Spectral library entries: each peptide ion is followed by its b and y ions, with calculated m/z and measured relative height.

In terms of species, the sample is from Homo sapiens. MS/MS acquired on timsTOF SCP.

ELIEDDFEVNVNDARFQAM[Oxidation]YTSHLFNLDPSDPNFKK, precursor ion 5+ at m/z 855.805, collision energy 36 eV
317.190;0.82 y5²⁺
466.745;1.00 y8²⁺
485.261;0.36 b4
633.372;0.47 y5
715.314;0.71 b6
748.399;0.86 y6
836.428;0.29 y14²⁺
862.383;0.08 b7
932.484;0.36 y8
1090.494;0.63 b9
1274.638;0.25 y11

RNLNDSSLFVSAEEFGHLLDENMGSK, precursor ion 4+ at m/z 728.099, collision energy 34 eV
307.156;0.29 b5²⁺
394.188;0.40 b7²⁺
498.278;0.65 b4
524.265;0.54 b9²⁺
536.250;0.44 y5
572.277;0.40 y10²⁺
600.788;0.35 y11²⁺
613.305;0.33 b5
665.292;0.22 y6
674.322;0.49 y12²⁺
700.337;0.35 b6
738.843;0.50 y13²⁺
780.319;0.38 y7
787.369;0.66 b7
803.364;0.55 y14²⁺
838.883;0.61 y15²⁺
882.399;1.00 y16²⁺
883.921;0.42 b16²⁺
893.403;0.44 y8
900.453;0.43 b8
931.933;0.48 y17²⁺
1005.467;0.54 y18²⁺
1047.522;0.50 b9
1347.636;0.25 y12

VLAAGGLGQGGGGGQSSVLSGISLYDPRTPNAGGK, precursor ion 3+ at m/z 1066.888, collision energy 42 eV
412.255;1.00 b5
449.249;0.48 y9²⁺
582.361;0.66 b7
639.382;0.22 b8
824.462;0.41 b10
881.484;0.98 b11
897.490;0.87 y9
922.997;0.86 y18²⁺
1309.152;0.77 y28²⁺

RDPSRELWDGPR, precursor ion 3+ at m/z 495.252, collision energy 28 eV
272.135;0.58 b2
272.172;0.88 y2
329.193;1.00 y3
427.728;0.07 b7²⁺
444.220;0.32 y4
456.220;0.59 b4
520.767;0.86 b8²⁺
578.281;0.84 b9²⁺
606.791;0.47 b10²⁺
606.810;0.76 y10²⁺
630.299;0.61 y5
664.323;0.14 y11²⁺

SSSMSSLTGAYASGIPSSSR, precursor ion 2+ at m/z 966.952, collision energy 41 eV
349.183;0.44 y3
393.144;0.52 b4
436.215;0.61 y4
480.176;0.44 b5
533.268;0.91 y5
567.208;1.00 b6
680.292;0.41 b7
703.373;0.32 y7
781.340;0.63 b8
790.405;0.86 y8
838.361;0.54 b9
861.442;0.42 y9
909.398;0.13 b10
1024.506;0.51 y10
1095.543;0.32 y11
1143.499;0.44 b12
1152.564;0.35 y12
1253.612;0.32 y13
1453.728;0.42 y15

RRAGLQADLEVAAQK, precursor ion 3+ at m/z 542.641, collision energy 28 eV
275.171;0.39 y2
346.208;0.40 y3
434.741;1.00 b8²⁺
437.237;0.57 y8²⁺
491.283;0.41 b9²⁺
516.314;0.25 y5
555.804;0.59 b10²⁺
605.339;0.48 b11²⁺
640.857;0.56 b12²⁺
676.376;0.37 b13²⁺
740.405;0.50 b14²⁺
758.441;0.61 y7
944.505;0.41 y9
1110.601;0.34 b10

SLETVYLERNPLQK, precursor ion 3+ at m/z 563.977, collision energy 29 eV
275.171;0.48 y2
330.166;0.35 b3
442.751;0.45 y7²⁺
485.308;0.20 y4
499.293;0.50 y8²⁺
530.282;0.48 b5
580.825;0.87 y9²⁺
599.351;0.32 y5
630.359;0.53 y10²⁺
680.883;0.64 y11²⁺
745.404;1.00 y12²⁺
755.452;0.42 y6
884.495;0.45 y7
997.579;0.24 y8

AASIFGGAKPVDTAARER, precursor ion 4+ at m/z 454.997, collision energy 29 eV
352.196;0.71 y6²⁺
409.709;0.36 y7²⁺
460.263;0.20 y3
507.770;1.00 y9²⁺
531.300;0.21 y4
571.817;0.20 y10²⁺
602.337;0.17 y5
607.336;0.15 y11²⁺
608.322;0.16 b13²⁺
635.847;0.18 y12²⁺
664.357;0.16 y13²⁺
703.385;0.21 y6
737.892;0.21 y14²⁺
818.411;0.15 y7
1014.533;0.14 y9